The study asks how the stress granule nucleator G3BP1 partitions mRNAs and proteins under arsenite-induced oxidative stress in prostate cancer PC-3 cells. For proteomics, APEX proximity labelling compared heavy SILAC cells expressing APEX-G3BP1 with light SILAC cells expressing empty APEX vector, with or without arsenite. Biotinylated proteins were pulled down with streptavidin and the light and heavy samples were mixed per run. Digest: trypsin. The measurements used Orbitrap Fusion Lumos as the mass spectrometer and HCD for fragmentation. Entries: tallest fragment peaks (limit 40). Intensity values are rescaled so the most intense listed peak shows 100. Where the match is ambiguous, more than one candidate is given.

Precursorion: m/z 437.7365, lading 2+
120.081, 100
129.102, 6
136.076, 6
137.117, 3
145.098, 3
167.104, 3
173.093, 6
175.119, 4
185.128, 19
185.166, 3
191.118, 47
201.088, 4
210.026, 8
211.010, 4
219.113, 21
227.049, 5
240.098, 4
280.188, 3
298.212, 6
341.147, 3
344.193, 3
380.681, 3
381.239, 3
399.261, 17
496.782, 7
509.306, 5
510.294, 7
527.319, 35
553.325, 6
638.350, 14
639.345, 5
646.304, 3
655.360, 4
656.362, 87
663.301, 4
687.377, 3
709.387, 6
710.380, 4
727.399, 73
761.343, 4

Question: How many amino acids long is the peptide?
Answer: It contains 7 residues.

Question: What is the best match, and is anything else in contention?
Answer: FAEQTLR(+10)
ID confidence: very strong
Could also be: -

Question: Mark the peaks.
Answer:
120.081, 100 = Imm-F
129.102, 6 = unknown
136.076, 6 = unknown
137.117, 3 = unknown
145.098, 3 = unknown
167.104, 3 = unknown
173.093, 6 = int. AE-28
175.119, 4 = unknown
185.128, 19 = y1
185.166, 3 = unknown
191.118, 47 = a2
201.088, 4 = int. AE
210.026, 8 = unknown
211.010, 4 = unknown
219.113, 21 = b2
227.049, 5 = unknown
240.098, 4 = unknown
280.188, 3 = unknown
298.212, 6 = y2
341.147, 3 = unknown
344.193, 3 = unknown
380.681, 3 = unknown
381.239, 3 = unknown
399.261, 17 = y3
496.782, 7 = unknown
509.306, 5 = y4-18
510.294, 7 = y4-17
527.319, 35 = y4
553.325, 6 = unknown
638.350, 14 = y5-18
639.345, 5 = unknown
646.304, 3 = unknown
655.360, 4 = unknown
656.362, 87 = y5
663.301, 4 = unknown
687.377, 3 = unknown
709.387, 6 = y6-18
710.380, 4 = unknown
727.399, 73 = y6
761.343, 4 = unknown

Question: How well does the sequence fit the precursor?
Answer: Using the theoretical m/z of 437.7365, one obtains an error of +0.1 ppm.

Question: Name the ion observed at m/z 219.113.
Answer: The ion at m/z 219.113 is b2, corresponding to the first 2 residues (FA), charge 1+.

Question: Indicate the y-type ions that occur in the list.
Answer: y1, y2, y3, y4, y5 and y6.

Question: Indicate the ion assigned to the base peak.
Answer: The peak at m/z 120.081 belongs to Imm-F, i.e. the immonium ion of phenylalanine.